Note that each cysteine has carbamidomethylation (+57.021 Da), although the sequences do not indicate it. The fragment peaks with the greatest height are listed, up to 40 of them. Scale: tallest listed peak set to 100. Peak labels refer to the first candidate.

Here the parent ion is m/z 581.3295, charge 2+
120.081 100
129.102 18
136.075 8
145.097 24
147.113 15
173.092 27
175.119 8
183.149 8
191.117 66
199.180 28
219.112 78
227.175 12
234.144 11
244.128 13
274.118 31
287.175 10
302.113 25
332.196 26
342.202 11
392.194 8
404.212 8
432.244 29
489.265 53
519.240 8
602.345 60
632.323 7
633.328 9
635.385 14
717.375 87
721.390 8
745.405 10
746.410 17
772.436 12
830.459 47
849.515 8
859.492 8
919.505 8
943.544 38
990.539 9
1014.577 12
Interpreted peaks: {"imm. F": 120.081, "y1-H2O": 129.102, "y1": 147.113, "a2": 191.117, "int(LI-CO)": 199.180, "b2": 219.112, "int(LI)": 227.175, "y2": 234.144, "b3": 332.196, "int(LID)": 342.202, "y4": 432.244, "y5": 489.265, "y6": 602.345, "y7": 717.375, "y8": 830.459, "y9": 943.544, "y10": 1014.577}
First choice: FALIDLGPTSK
Reliability: firm, 99%
Modifications: none | Elemental formula: C54H88N12O16 | Calculated mass: 1160.6441 Da | Share of listed intensity explained: 71% | Bond coverage: 9 of 10 | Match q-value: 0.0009 | Precursor neutral mass: 1160.644 Da | Order not fixed by the main ion series: P8-T9
Further peaks fit a co-eluting peptide: DWILIDAEGK, charge 2, m/z 580.30; its peaks: b2 302.113, y4 404.212, y5 519.240, y6 632.323, y7 745.405

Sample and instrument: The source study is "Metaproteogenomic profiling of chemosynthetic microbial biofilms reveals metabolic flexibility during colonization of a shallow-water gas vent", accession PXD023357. Sample conditions: organism: microbial mat metagenome (Epsilon- and Gammaproteobacteria); material: filamentous microbial biofilm; setting: shallow-water marine gas vent, about 3 m depth; extract: total protein, Laemmli buffer and urea, in-gel trypsin digest; method: label-free nanoLC-MS/MS, C18, Q Exactive HF, data-dependent acquisition. Digestion of the proteins employed trypsin.